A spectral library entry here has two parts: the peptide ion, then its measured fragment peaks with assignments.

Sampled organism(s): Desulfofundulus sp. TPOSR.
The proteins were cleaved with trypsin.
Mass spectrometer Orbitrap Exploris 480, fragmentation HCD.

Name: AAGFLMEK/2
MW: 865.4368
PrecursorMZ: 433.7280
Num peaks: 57
102.055 4 immonium E
104.054 3 immonium M
115.077 4
115.087 100 a2
120.081 18 immonium F
125.479 2
128.013 2
129.067 4 internal AG
129.103 28 y1-H2O
130.087 5 y1-NH3
135.678 2
136.076 3
143.082 56 b2
147.113 17 y1
157.098 3
175.916 2
177.103 14 internal GF-CO
200.104 9 b3
205.098 7 internal GF
217.136 3 internal LM-CO
233.166 2
240.136 4
245.133 3 internal LM
258.146 13 y2-H2O
261.092 7 internal ME
273.160 2
276.160 19 y2
318.183 26 internal GFL
319.181 8
343.798 2
346.685 6
347.180 3
359.241 3
360.161 2
361.228 2
374.176 3 internal LME
389.220 4 internal AGFL
402.205 2
403.202 3
407.197 33 y3
447.221 3
449.227 5
520.282 32 y4
550.270 3
578.262 3
581.329 4
604.305 2
605.324 2
667.348 13 y5
692.352 2
710.367 16
724.209 4
724.373 99 y6
752.385 3
795.412 28 y7
796.254 3
796.401 11
Confidence: 99%